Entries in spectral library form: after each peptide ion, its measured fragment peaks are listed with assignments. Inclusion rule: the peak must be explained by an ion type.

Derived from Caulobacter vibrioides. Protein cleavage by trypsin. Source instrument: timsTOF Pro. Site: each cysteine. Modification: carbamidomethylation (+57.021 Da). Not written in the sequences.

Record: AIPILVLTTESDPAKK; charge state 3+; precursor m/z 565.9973
346.243 27 y3
423.294 88 int. PILV
443.299 21 y4
536.380 15 int. PILVL
545.293 26 y10^2
645.358 25 y6
747.934 30 y14-NH3^2
774.390 33 y7
857.436 21 y8-H2O
976.501 22 y9
1188.662 63 y11
1511.854 100 y14
Confidence in the match: 0.99